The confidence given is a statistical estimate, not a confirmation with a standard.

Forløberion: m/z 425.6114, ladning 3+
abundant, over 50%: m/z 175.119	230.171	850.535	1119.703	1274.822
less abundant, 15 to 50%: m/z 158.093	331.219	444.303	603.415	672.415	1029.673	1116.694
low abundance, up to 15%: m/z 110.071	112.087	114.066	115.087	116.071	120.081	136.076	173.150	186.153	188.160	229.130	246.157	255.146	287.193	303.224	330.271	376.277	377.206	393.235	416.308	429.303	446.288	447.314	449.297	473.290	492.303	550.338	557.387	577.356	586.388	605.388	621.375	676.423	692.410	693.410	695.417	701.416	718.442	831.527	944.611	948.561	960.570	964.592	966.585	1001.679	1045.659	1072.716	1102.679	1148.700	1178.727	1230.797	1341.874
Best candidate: (tmt)-TLIDK(tmt)AR (very strong, 99%)
Modifications: a TMT 6/10/11-plex tag on the N-terminus and a TMT 6/10/11-plex tag on K5; Precursor mass error: +0.0 ppm; Share of listed intensity explained: 53%; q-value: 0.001; Protein: Proteasome subunit alpha type-5 (PSMA5, P28066); Species: Homo sapiens; Stretches of unproven order: none
Explained peaks: 112.09 Imm-R-NH3, 158.09 y1-NH3, 175.12 y1, 229.13 y2-NH3, 230.17 cleaved tag, 246.16 y2, 303.22 a1, 331.22 b1, 416.31 a2, 444.30 b2, 557.39 b3, 586.39 y3-NH3, 603.42 y3, 672.42 b4, 701.42 y4-NH3, 718.44 y4, 831.53 y5, 944.61 y6, 1001.68 a5, 1029.67 b5, 1274.82 precursor

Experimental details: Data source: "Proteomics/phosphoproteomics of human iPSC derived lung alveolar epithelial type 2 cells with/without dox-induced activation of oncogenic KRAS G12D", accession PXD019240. Derived from Homo sapiens. Sample conditions: strain: iPSC line with NKX2-1 GFP and SFTPC tdTomato reporters; material: iPSC-derived alveolar epithelial type 2 cells; genotype: doxycycline-inducible KRAS G12D in AAVS1; extract: whole proteome; tmt mix: doxycycline vs vehicle. enzyme=trypsin. Measurements were performed with Q Exactive HF-X as the instrument. Processing: isotope clusters collapsed and converted to charge 1; other peaks left as measured.